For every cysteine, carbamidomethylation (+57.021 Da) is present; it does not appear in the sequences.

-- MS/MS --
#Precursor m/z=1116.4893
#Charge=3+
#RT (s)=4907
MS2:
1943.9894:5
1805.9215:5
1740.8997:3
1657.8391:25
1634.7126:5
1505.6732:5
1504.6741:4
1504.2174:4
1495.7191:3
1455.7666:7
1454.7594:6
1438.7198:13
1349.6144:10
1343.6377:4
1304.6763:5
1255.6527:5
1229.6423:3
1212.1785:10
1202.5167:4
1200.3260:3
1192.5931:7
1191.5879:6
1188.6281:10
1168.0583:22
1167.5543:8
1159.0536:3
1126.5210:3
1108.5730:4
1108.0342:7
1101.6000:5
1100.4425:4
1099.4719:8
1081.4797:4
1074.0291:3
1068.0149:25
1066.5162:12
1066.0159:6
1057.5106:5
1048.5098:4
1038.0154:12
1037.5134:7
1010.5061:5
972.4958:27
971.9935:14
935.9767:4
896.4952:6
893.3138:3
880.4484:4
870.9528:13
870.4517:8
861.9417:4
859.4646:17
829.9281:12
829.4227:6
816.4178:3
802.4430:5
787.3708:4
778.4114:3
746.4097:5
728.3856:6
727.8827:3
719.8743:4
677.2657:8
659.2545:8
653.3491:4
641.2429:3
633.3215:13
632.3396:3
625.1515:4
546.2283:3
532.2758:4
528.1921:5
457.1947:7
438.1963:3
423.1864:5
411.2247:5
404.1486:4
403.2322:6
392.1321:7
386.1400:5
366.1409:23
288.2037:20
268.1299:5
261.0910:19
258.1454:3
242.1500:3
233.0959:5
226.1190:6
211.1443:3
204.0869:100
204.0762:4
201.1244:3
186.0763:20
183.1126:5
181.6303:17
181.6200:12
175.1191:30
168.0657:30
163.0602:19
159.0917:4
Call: MEMPSTPQQLQN[Glycan:HexNAc2Hex5]LTEDIR (strong, 90%)
Formula: C134H223N27O67S2
Share of listed intensity explained: 45%
Bonds covered: 12 of 17
Observed mass: 3346.446 Da
Marked peaks:
175.1191,y1
288.2037,y2
403.2322,y3
532.2758,y4
633.3215,y5
746.4097,y6
1101.6000,y9
1229.6423,y10
1454.7594,y12
727.8827,y12++
778.4114,y13++
870.4517,y15++
935.9767,y16++
261.0910,b2
392.1321,b3
677.2657,b6
728.3856,y6-H2O
861.9417,y15-NH3++
659.2545,b6-H2O
233.0959,a2
168.0657,HexNAc-2H2O
186.0763,HexNAc-H2O
204.0869,HexNAc
366.1409,HexHexNAc
528.1921,Hex2HexNAc
1066.0159,Y0++
1167.5543,Y1++
226.1190,internal PQ
242.1500,internal QL
870.9528,y15++ isotope
1066.5162,Y0++ isotope
1455.7666,y12 isotope

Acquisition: The origin of the sample is Cricetulus griseus. The proteins underwent trypsin digestion. Fragment spectra were generated by HCD and measured on Orbitrap Eclipse.